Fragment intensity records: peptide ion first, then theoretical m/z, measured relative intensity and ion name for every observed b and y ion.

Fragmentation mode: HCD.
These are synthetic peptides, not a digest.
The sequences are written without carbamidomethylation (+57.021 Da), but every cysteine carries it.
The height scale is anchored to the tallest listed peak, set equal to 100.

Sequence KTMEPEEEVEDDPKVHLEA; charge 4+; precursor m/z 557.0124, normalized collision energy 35
-----
181.099:5% [b3 2+]
219.098:9% [y2]
230.150:8% [b2]
245.620:2% [b4 2+]
294.147:8% [b5 2+]
332.182:10% [y3]
348.706:1% [y6 2+]
358.668:2% [b6 2+]
361.190:21% [b3]
397.232:91% [y7 2+]
417.879:1% [y11 3+]
423.189:6% [b7 2+]
454.745:8% [y8 2+]
469.241:21% [y4]
487.710:1% [b8 2+]
490.233:100% [b4]
512.259:13% [y9 2+]
576.780:28% [y10 2+]
579.272:4% [y15 3+]
586.270:1% [b15 3+]
587.286:19% [b5]
626.314:23% [y11 2+]
690.836:11% [y12 2+]
716.328:29% [b6]
755.357:7% [y13 2+]
793.457:33% [y7]
845.371:11% [b7]
908.484:5% [y8]
974.414:6% [b8]
1023.511:6% [y9]
1152.553:6% [y10]
-----

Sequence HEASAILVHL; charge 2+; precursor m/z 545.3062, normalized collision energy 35
-----
132.102:1% [y1]
267.109:45% [b2]
269.161:100% [y2]
305.153:1% [b6 2+]
338.146:7% [b3]
361.695:2% [b7 2+]
368.229:15% [y3]
425.178:5% [b4]
479.759:8% [b9 2+]
481.313:7% [y4]
496.215:19% [b5]
594.397:2% [y5]
609.299:45% [b6]
665.434:2% [y6]
722.383:48% [b7]
752.466:3% [y7]
821.452:30% [b8]
823.504:11% [y8]
952.546:7% [y9]
-----

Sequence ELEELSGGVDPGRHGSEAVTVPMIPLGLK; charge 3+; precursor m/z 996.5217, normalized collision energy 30
-----
147.113:9% [y1]
243.134:16% [b2]
317.218:5% [y3]
372.177:17% [b3]
501.219:14% [b4]
527.355:36% [y5]
614.303:9% [b5]
701.335:8% [b6]
868.532:42% [y8]
875.406:15% [b17 2+]
910.924:12% [b18 2+]
960.458:15% [b19 2+]
967.601:5% [y9]
980.046:100% [y19 2+]
1029.474:8% [b10]
1060.516:27% [b21 2+]
1068.649:10% [y10]
1115.604:12% [y22 2+]
1144.115:19% [y23 2+]
1187.631:45% [y24 2+]
1244.173:12% [y25 2+]
-----

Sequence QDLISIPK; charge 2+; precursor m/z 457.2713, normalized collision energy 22
-----
147.113:14% [y1]
244.093:63% [b2]
244.166:100% [y2]
335.729:2% [y6 2+]
357.177:49% [b3]
357.250:14% [y3]
393.242:13% [y7 2+]
444.282:91% [y4]
470.261:28% [b4]
557.366:100% [y5]
670.450:34% [y6]
767.430:2% [b7]
785.477:54% [y7]
-----